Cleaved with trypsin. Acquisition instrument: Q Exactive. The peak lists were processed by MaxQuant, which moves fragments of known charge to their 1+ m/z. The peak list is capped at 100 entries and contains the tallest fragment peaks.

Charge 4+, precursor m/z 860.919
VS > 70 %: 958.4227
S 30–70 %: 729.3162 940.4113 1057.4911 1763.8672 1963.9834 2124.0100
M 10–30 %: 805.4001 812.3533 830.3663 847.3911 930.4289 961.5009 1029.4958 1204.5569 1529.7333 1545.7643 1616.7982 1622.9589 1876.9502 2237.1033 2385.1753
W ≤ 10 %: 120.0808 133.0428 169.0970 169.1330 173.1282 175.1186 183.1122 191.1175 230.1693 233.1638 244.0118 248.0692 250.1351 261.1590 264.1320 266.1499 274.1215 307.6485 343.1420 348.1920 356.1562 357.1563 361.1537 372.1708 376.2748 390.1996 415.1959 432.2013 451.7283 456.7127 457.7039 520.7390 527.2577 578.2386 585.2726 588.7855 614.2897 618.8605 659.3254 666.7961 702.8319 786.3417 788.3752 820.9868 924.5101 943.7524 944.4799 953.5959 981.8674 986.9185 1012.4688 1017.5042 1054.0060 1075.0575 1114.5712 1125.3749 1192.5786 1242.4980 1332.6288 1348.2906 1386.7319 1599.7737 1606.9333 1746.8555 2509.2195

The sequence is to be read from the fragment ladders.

With m/z 860.919 and charge 4+, the precursor has a neutral mass of 3439.647 Da.

y ions in order from the C-terminus, measured from water plus a proton (19.018):
y1 175.1186: +156.1008 = R
y3 432.2013: +257.0827 = perhaps C(+57.02) + P, or E + Q (order unknown)
y? 805.4001: +373.1988 = a gap, not read here
y? 961.5009: +156.1008 = R
y? 1545.7643: +584.2634 = a gap, not read here
y? 1616.7982: +71.0339 = A
y? 1763.8672: +147.0690 = F
y? 1876.9502: +113.0830 = L/I
y? 1963.9834: +87.0332 = S
y? 2124.0100: +160.0266 = C(+57.02)
y? 2237.1033: +113.0933 = L/I
Delta (MH+ - last y): 1203.55 = a gap, not read here

With a proton (1.007) as the starting point, the b ladder from the N-terminus reads:
b1 390.1996: +389.1923 = C(+57.02) with the terminal +229.16
b2 527.2577: +137.0581 = H
b3 614.2897: +87.0320 = S
b4 729.3162: +115.0265 = D
b5 830.3663: +101.0501 = T
b6 958.4227: +128.0564 = Q
b7 1057.4911: +99.0684 = V
b8 1204.5569: +147.0658 = F

That gives [+229.1629]-C[+57.0215]HSDTQVFLC[+57.0215]SLFA<gap 584.2634>R<gap 373.1988><gap 257.0827>R; these steps do not settle the rest. Read L as L or I.

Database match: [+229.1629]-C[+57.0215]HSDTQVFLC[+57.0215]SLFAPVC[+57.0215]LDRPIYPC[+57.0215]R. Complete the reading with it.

584.2634 = PVC[+57.0215]LD (calculated 584.263)
373.1988 = PIY (calculated 373.200)
257.0827 = PC[+57.0215] (calculated 257.083)
Peptide mass: 3439.650 Da (calculated).

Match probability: 99%
Fragment annotation:
175.1186: y1
432.2013: y3
805.4001: y6
961.5009: y7
1545.7643: y12
1616.7982: y13
1763.8672: y14
1876.9502: y15
1963.9834: y16
2124.0100: y17
2237.1033: y18
1192.5786: y19++
390.1996: b1
527.2577: b2
264.1320: b2++
614.2897: b3
307.6485: b3++
729.3162: b4
830.3663: b5
958.4227: b6
1057.4911: b7
1204.5569: b8
659.3254: b9++
578.2386: y4-NH3
788.3752: y6-NH3
944.4799: y7-NH3
1599.7737: y13-NH3
1746.8555: y14-NH3
1054.0060: y17-NH3++
356.1562: b4-H2O++
812.3533: b5-H2O
940.4113: b6-H2O
520.7390: b7-NH3++
930.4289: a6
1029.4958: a7
169.0970: AP internal
233.1638: FL-CO internal
248.0692: C[+57.0215]S internal
261.1590: FL internal
274.1215: LC[+57.0215] internal
343.1420: LC[+57.0215]S-H2O internal
348.1920: SLF internal
357.1563: PVC[+57.0215] internal
361.1537: LC[+57.0215]S internal
585.2726: PVC[+57.0215]LD internal
120.0808: Imm-F
133.0428: Imm-C(cam)
230.1693: tag ion